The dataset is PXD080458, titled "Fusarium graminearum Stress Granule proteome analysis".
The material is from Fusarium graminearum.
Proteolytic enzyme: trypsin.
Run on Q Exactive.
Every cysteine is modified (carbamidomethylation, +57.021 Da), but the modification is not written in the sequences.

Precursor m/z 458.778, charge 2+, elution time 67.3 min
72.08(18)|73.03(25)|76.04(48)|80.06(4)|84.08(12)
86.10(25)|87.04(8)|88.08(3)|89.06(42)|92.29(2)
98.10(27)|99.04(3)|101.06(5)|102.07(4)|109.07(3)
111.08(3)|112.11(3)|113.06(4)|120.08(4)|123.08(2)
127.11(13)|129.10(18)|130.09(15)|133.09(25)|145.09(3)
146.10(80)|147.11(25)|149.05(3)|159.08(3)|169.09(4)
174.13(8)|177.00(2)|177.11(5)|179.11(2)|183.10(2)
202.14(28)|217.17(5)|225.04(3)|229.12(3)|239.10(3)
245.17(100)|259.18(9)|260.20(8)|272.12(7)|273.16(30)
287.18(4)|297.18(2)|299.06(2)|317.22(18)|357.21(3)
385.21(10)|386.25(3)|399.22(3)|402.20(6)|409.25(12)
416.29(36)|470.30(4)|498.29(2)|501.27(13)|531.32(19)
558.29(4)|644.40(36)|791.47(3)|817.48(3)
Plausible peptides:
- [+26.0157]-VFLDVGLK (85%)
PTMs: an acetaldehyde adduct on the N-terminus
Monoisotopic mass: 915.5430 Da
Share of listed intensity explained: 51%
Species: Gibberella zeae
Neutral mass: 915.541 Da
Annotated peaks: y1 = 147.11; y2 = 260.20; y3 = 317.22; y4 = 416.29; y5 = 531.32; y6 = 644.40; y7 = 791.47; b2 = 273.16; b3 = 386.25; b4 = 501.27; y1-H2O = 129.10; y1-NH3 = 130.09; a1 = 98.10; a2 = 245.17; int LD = 229.12; int DVG = 272.12; int LDVG = 385.21; imm V = 72.08; imm K-NH3 = 84.08; imm L/I = 86.10; imm F = 120.08